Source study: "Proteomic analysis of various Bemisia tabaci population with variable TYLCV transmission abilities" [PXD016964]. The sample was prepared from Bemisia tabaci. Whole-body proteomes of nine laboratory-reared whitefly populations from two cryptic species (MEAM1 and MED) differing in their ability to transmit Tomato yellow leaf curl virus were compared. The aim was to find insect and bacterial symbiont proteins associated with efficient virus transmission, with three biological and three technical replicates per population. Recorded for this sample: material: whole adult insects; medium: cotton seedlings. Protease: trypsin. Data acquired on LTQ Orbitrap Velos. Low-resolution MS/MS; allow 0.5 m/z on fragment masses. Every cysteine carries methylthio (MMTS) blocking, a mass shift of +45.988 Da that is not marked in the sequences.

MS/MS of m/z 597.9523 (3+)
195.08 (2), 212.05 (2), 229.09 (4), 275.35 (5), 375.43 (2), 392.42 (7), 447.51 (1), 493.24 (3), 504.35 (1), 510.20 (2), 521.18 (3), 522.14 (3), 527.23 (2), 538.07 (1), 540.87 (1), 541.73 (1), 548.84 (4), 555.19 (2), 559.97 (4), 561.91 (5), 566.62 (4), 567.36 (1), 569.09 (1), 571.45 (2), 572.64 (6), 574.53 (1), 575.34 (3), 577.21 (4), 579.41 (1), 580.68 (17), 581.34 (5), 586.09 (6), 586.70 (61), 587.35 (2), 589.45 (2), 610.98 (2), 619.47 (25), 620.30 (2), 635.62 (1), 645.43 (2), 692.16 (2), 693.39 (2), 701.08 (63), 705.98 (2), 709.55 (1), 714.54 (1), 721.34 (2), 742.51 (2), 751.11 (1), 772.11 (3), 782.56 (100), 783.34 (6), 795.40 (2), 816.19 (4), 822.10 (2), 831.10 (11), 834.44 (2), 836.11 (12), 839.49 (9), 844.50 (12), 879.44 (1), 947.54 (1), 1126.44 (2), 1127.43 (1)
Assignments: 275.35 y2; 561.91 y9++; 619.47 y10++; 701.08 y11++; 782.56 y12++; 522.14 y12+++; 839.49 y13++; 229.09 b2; 392.42 b3; 645.43 b10++
Call: NNYYDDVIEYLDKK - confident
Modified residues: none
Calculated monoisotopic mass: 1790.8363 Da
Cleavages seen: 7 of 13
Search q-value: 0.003
Measured neutral mass: 1790.835 Da
Order taken from the database: D6-Y10, L11-D12